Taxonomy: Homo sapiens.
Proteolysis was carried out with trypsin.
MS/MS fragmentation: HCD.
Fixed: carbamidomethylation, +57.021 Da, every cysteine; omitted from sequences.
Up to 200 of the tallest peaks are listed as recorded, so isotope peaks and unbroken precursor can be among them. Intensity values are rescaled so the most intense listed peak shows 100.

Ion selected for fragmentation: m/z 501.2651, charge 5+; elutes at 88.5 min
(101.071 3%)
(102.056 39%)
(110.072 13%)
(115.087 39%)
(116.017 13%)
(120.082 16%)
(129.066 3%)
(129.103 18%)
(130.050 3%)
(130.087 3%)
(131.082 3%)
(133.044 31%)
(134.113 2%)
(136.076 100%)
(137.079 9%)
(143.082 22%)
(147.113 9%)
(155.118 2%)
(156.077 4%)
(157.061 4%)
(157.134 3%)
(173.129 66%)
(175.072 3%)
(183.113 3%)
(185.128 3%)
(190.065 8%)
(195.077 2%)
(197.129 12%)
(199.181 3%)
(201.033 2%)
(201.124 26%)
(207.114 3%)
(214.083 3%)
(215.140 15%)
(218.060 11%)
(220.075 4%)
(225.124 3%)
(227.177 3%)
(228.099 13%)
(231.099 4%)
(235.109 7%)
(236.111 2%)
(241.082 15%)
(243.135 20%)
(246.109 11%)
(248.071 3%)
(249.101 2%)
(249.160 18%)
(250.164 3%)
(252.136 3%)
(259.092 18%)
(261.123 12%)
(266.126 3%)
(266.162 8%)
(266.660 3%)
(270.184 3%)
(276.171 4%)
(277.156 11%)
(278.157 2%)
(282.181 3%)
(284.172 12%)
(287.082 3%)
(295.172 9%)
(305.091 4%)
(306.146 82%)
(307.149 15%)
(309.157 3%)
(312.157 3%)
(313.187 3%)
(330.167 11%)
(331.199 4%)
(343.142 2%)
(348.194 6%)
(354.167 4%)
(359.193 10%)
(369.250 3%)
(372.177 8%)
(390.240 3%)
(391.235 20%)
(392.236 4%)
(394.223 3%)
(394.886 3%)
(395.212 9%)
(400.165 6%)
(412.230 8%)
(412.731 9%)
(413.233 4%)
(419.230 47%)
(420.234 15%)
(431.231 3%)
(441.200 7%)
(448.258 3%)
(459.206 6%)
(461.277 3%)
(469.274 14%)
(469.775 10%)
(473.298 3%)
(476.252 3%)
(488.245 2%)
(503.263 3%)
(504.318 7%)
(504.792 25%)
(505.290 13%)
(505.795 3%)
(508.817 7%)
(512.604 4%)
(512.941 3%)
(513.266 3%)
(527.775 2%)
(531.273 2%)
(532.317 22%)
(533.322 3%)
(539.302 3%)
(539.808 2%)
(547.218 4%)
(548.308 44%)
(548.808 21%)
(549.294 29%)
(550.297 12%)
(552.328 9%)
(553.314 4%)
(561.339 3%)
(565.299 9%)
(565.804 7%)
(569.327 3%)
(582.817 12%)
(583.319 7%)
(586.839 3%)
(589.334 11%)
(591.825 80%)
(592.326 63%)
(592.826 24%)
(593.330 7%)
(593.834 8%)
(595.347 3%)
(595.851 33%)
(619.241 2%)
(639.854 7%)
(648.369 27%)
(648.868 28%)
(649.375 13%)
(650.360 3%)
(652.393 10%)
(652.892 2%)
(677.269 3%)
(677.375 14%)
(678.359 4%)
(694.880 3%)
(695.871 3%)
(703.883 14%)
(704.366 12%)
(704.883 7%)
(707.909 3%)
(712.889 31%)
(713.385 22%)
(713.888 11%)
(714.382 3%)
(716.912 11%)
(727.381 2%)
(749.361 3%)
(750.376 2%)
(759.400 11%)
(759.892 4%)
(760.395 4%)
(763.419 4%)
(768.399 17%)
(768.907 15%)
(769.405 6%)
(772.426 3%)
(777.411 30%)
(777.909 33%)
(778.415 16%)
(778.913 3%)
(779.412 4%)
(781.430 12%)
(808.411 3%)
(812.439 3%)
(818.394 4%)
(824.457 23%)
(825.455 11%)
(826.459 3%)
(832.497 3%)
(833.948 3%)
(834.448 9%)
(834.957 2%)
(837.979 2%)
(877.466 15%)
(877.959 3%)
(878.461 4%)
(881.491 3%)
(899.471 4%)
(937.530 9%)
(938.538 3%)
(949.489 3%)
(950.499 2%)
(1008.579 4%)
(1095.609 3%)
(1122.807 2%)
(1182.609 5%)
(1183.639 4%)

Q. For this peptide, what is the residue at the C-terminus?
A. Lysine, symbol K.

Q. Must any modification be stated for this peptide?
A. No, nothing to report.

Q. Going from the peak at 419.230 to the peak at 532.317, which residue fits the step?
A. The difference is 113.087, which corresponds to leucine or isoleucine (L/I), residue mass 113.084.

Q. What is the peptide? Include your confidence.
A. AAYLLGCSLEELSSAIFKHQHK 0.99

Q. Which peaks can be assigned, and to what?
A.
  101.071 imm. Q
  102.056 imm. E
  110.072 imm. H
  115.087 a(2)
  120.082 imm. F
  129.103 y(1)-H2O
  130.087 y(1)-NH3
  133.044 imm. C(cam)
  136.076 imm. Y
  137.079 imm. Y iso1
  143.082 b(2)
  147.113 y(1)
  157.061 int SS-H2O
  157.134 int AI-CO
  173.129 int SL-CO
  175.072 int SS
  183.113 int SL-H2O
  185.128 int AI
  190.065 int GC-CO
  199.181 int LL-CO
  201.124 int SL
  207.114 int AY-CO
  215.140 int LE-CO
  218.060 int GC
  220.075 int CS-CO
  225.124 int LE-H2O
  227.177 int LL
  228.099 int SSA-H2O
  231.099 int EE-CO
  235.109 int AY
  236.111 int AY iso1
  241.082 int EE-H2O
  243.135 int LE
  246.109 int SSA
  248.071 int CS
  249.160 int YL-CO
  250.164 int YL-CO iso1
  259.092 int EE
  266.126 int HQ
  266.162 y(2)-H2O
  276.171 int FK
  277.156 int YL
  278.157 int YL iso1
  284.172 y(2)
  287.082 int GCS-H2O
  305.091 int GCS
  306.146 b(3)
  307.149 b(3) iso1
  312.157 int SLE-H2O
  313.187 y(7)³⁺
  330.167 int SLE
  348.194 int AYL
  354.167 int LEE-H2O
  359.193 int LSSA
  372.177 int LEE
  390.240 int YLL
  391.235 a(4)
  392.236 a(4) iso1
  394.223 y(3)-H2O
  394.886 y(10)³⁺
  412.230 y(3)
  412.731 y(6)²⁺
  413.233 int FKH
  419.230 b(4)
  420.234 b(4) iso1
  461.277 int AYLL
  469.274 y(7)²⁺
  469.775 y(7)²⁺ iso1
  504.318 a(5)
  504.792 y(8)²⁺
  505.290 y(8)²⁺ iso1
  505.795 y(8)²⁺ iso2
  532.317 b(5)
  533.322 b(5) iso1
  539.302 y(9)-H2O²⁺
  539.808 y(9)-H2O²⁺ iso1
  548.308 y(9)²⁺
  548.808 y(9)²⁺ iso1
  549.294 y(4)
  550.297 y(4) iso1
  561.339 a(6)
  582.817 y(10)-H2O²⁺
  583.319 y(10)-H2O²⁺ iso1
  589.334 b(6)
  591.825 y(10)²⁺
  592.326 y(10)²⁺ iso1
  592.826 y(10)²⁺ iso2
  593.330 y(10)²⁺ iso3
  639.854 y(11)-NH3²⁺
  648.369 y(11)²⁺
  648.868 y(11)²⁺ iso1
  649.375 y(11)²⁺ iso2
  703.883 y(12)-H2O²⁺
  712.889 y(12)²⁺
  713.385 y(12)²⁺ iso1
  713.888 y(12)²⁺ iso2
  749.361 b(7)
  768.399 y(13)-H2O²⁺
  768.907 y(13)-H2O²⁺ iso1
  769.405 y(13)-H2O²⁺ iso2
  777.411 y(13)²⁺
  777.909 y(13)²⁺ iso1
  778.415 y(13)²⁺ iso2
  778.913 y(13)²⁺ iso3
  818.394 b(8)-H2O
  824.457 y(6)
  825.455 y(6) iso1
  826.459 y(6) iso2
  833.948 y(14)²⁺
  877.466 y(15)²⁺
  877.959 y(15)²⁺ iso1
  878.461 y(15)²⁺ iso2
  937.530 y(7)
  938.538 y(7) iso1
  949.489 b(9)
  950.499 b(9) iso1
  1008.579 y(8)
  1095.609 y(9)